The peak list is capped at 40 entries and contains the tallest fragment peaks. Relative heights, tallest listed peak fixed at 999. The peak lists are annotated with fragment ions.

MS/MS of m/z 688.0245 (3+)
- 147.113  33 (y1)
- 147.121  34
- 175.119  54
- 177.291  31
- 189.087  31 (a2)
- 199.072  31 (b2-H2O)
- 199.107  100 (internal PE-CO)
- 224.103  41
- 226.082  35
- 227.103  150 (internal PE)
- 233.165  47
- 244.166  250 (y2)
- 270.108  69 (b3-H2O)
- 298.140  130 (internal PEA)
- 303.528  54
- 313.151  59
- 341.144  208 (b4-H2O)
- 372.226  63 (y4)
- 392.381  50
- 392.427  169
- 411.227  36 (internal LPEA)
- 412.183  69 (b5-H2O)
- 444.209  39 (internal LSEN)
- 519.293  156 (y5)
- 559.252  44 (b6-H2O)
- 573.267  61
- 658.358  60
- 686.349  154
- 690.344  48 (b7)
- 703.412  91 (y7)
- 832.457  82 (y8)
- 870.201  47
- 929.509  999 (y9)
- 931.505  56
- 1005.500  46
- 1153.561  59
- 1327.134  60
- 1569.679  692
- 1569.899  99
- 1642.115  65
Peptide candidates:
  ESAAAFLSENLPEAIFGAPK	0.90
Mods: none; Elemental formula: C94H144N22O30; Calculated mass: 2061.0419 Da; Observed mass: 2061.052 Da

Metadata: Taxon: Schistosoma mansoni. Experimental condition: material: esophageal fragment; time: adult, 45 days after mouse infection. Peptides were generated by digestion with trypsin.